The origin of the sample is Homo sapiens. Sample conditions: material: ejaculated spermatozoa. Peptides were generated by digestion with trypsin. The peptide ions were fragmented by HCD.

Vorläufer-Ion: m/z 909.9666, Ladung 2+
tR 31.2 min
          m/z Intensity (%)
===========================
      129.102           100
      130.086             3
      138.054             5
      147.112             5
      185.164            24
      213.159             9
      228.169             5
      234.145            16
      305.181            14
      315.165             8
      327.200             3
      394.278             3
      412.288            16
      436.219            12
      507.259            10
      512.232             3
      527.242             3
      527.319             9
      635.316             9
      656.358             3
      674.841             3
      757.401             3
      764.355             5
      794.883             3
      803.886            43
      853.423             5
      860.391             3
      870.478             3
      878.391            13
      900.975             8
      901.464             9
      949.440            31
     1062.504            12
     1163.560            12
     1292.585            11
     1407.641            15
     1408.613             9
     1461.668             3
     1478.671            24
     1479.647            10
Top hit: IVKADETIANEQAMASK (0.99)
Modifications: none
Molecular formula: C76H131N21O28S
Calculated monoisotopic mass: 1817.9193 Da
Precursor mass error: -0.4 ppm
Explained intensity: 92%
Bonds covered: 16 of 16
Protein match: Dynein axonemal heavy chain 7 (DNAH7, Q8WXX0)
Observed mass: 1817.919 Da
Fragment ions: 129.102 [y1-H2O]; 130.086 [y1-NH3]; 147.112 [y1]; 185.164 [a2]; 213.159 [b2]; 228.169 [internal-VK]; 234.145 [y2]; 305.181 [y3]; 315.165 [internal-KAD]; 394.278 [b4-H2O]; 412.288 [b4]; 436.219 [y4]; 507.259 [y5]; 527.319 [b5]; 635.316 [y6]; 656.358 [b6]; 757.401 [b7]; 764.355 [y7]; 794.883 [y15-H2O^2]; 803.886 [y15^2]; 853.423 [y16^2]; 860.391 [y8-H2O]; 870.478 [b8]; 878.391 [y8]; 900.975 [parent-H2O^2]; 901.464 [parent-NH3^2]; 949.440 [y9]; 1062.504 [y10]; 1163.560 [y11]; 1292.585 [y12]; 1407.641 [y13]; 1461.668 [y14-NH3]; 1478.671 [y14]